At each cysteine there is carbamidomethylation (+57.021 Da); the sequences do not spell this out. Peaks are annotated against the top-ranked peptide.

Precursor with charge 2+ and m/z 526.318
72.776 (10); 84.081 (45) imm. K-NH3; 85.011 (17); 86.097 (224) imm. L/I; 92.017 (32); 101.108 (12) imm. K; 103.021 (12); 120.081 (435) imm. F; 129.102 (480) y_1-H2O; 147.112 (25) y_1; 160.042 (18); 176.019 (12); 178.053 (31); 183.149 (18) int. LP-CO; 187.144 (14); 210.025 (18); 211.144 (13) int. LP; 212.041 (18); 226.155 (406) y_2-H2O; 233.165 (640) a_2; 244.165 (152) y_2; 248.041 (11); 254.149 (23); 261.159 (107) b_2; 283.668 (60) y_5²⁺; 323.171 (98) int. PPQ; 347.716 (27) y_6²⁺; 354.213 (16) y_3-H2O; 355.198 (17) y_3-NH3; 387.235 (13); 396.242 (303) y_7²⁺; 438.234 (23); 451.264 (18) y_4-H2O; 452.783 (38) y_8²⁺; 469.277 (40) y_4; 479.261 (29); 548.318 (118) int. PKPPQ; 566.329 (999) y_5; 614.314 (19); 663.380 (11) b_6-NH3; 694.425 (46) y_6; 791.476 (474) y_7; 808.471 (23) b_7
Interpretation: FLPKPPQPK
Estimated confidence: 0.99
Competing matches: none in contention
Modified residues: none; Formula: C52H82N12O11; Intensity explained: 94%; Backbone bonds with an ion: 7 of 8; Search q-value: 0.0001; Protein: H/ACA ribonucleoprotein complex subunit 1 (Gar1, Q7KVQ0); Order not shown by the fragments: P6-Q7

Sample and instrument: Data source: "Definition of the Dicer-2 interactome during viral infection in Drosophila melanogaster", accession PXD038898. Origin (species): Drosophila melanogaster. Conditions of this sample: material: whole adult flies; extract: anti-GFP immunoprecipitate. Cleavage enzyme: trypsin. Instrument: Q Exactive.